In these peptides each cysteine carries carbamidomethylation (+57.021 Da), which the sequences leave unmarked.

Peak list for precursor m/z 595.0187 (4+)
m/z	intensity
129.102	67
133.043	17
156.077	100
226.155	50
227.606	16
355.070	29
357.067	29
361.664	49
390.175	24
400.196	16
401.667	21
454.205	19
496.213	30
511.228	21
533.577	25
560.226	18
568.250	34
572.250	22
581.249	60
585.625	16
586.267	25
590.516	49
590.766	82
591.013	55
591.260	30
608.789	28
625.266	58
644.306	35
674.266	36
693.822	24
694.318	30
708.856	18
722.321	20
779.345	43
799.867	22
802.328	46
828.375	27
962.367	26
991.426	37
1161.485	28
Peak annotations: y_1 156.08 | y_5 454.21 | y_5^2 227.61 | y_6 511.23 | y_7 568.25 | y_8 625.27 | y_9 722.32 | y_9^2 361.66 | y_10 779.35 | y_10^2 390.18 | y_12 991.43 | y_12^2 496.21 | y_14^2 608.79 | y_15^2 644.31 | b_3 400.20 | b_4 560.23 | b_5 674.27 | b_6 802.33 | b_6^2 401.67 | b_7 962.37 | b_9 1161.49 | b_9^2 581.25 | b_11^2 693.82 | b_13^2 799.87 | b_13^3 533.58 | b_14^2 828.38 | b_9-H2O^2 572.25 | p-H2O^4 590.52 | p-NH3^4 590.77 | int(PK) 226.16 | imm. C(cam) 133.04 | p-NH3^4 13C 591.01 | p-NH3^4 13C2 591.26 | b_11^2 13C 694.32
Suggested sequence: RNECNQCKAPKPDGPGGGPGGSH 0.99
Molecular formula: C94H149N35O34S2 | Calculated monoisotopic mass: 2376.0448 Da | Precursor error: +0.4 ppm | Cleavages seen: 15 of 22 | Protein match: RNA-binding protein FUS (FUS, P35637) | Residues: 441-463 | Taxon: Homo sapiens | Termini: one end was not made by the enzyme | Residues whose order the peaks leave open: R1-E3, P10-K11, P12-D13, P19-S22

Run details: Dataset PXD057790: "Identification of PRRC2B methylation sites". Origin (species): Homo sapiens. Experimental condition: strain: HEK 293T; extract: chymotrypsin digest. Peptides were generated by digestion with chymotrypsin. The mass spectrometer used was Q Exactive, with HCD as the fragmentation method.